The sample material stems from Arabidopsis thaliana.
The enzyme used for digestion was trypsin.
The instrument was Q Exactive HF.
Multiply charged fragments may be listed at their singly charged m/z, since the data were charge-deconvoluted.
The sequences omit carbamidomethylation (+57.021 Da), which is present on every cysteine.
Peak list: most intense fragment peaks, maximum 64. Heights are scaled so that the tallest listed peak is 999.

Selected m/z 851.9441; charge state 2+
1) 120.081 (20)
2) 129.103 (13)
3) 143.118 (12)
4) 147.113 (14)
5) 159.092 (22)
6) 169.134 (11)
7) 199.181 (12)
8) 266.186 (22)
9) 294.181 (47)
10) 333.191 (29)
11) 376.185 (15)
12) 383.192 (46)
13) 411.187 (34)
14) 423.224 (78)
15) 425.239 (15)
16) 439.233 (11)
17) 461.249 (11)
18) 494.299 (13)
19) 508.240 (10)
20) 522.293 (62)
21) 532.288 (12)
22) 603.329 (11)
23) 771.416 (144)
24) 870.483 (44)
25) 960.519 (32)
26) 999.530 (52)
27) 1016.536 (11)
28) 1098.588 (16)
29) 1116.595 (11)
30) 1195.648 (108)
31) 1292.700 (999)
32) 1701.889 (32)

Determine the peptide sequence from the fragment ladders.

The precursor's neutral mass is 1701.874 Da, given m/z 851.9441 and charge 2+.

Here is the y series, read from the C-terminus and starting from water plus a proton (19.018):
y1 147.113: +128.095 = K
y2 333.191: +186.078 = W
y3 461.249: +128.058 = Q
y4 532.288: +71.039 = A
y5 603.329: +71.041 = A
y7 771.416: +168.087 = a gap consistent with A + P
y8 870.483: +99.067 = V
y9 999.530: +129.047 = E
y10 1098.588: +99.058 = V
y11 1195.648: +97.060 = P
y12 1292.700: +97.052 = P
The last y ion falls 410.18 short of MH+, which corresponds to a gap of unknown composition

b ladder from the N-terminus, baseline proton = 1.007:
b? 411.187: +410.180 = a gap of unknown composition
b? 508.240: +97.053 = P

These singly charged ions give only part of the sequence: <410.180>PPVEV<168.087>AAQWK.

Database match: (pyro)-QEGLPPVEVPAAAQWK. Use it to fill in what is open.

- (pyro)-QEGL: calculated 410.180, observed 410.180
- PA: calculated 168.090, observed 168.087
Its calculated mass is 1701.873 Da, and the precursor gives 1701.874.

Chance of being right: 99%
Matched peaks:
1292.70	y12
771.42	y7
1195.65	y11
423.22	internal PPVE
522.29	internal PPVEV
999.53	y9
294.18	internal PPV
383.19	a4
870.48	y8
411.19	b4
333.19	y2
159.09	immonium W
1098.59	y10
425.24	internal PVEV
147.11	y1
129.10	y1-H2O
532.29	y4
461.25	y3
439.23	internal PAAAQ
603.33	y5
508.24	b5